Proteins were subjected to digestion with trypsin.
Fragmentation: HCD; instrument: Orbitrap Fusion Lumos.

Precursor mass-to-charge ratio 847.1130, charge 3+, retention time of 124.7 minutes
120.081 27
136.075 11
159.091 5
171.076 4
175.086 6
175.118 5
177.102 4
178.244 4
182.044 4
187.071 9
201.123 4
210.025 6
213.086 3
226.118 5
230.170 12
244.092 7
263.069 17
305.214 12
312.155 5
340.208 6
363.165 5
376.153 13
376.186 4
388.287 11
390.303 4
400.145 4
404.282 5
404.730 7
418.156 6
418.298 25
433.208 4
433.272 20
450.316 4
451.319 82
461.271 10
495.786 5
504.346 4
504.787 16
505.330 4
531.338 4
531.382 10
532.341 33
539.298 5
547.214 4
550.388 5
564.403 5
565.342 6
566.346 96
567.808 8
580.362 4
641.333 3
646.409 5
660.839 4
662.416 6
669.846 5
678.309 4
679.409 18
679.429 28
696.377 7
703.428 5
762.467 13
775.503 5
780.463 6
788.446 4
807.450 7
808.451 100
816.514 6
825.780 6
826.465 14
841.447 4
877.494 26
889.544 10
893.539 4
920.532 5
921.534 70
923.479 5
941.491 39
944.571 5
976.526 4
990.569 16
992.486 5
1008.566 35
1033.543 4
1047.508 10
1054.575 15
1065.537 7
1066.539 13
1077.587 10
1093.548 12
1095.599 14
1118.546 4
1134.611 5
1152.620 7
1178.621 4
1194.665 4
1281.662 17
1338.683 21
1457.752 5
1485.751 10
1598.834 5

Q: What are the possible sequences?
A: [+304.2071]-QVFEISSGEGFLDM[+15.9949]IDK[+304.2071] (secure, 99%)

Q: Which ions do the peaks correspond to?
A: 808.451 b4; 566.346 y2; 451.319 y1; 921.534 b5; 941.491 y5; 1008.566 b6; 532.341 b2; 679.429 y3; 120.081 imm F; 877.494 y5-CH4SO; 1338.683 b10; 433.272 b1; 679.409 b3; 263.069 int(DM[+15.9949]); 1281.662 b9; 1054.575 y6; 826.465 y4; 1095.599 b7; 376.153 int(LDM[+15.9949]); 762.467 y4-CH4SO; 305.214 whole tag; 1077.587 b7-H2O; 1485.751 b11; 187.071 int(GE); 1152.620 b8; 404.730 y4-H2O(2+); 244.092 int(GEG); 825.780 precursor-CH4SO(3+); 1134.611 b8-H2O; 923.479 y5-H2O; 1457.752 a11; 1598.834 b12; 1194.665 y8-CH4SO; 893.539 a5; 201.123 int(IS); 376.186 int(VFE); 433.208 int(GFLD); 504.346 a2

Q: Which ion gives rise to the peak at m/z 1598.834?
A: The ion b12 accounts for m/z 1598.834: the first 12 residues (QVFEISSGEGFL), charge 1+.

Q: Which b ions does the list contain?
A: b1, b2, b3, b4, b5, b6, b7, b8, b9, b10, b11 and b12.

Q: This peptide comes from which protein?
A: Phosducin-like protein (PDCL, Q13371), residues 160 to 176.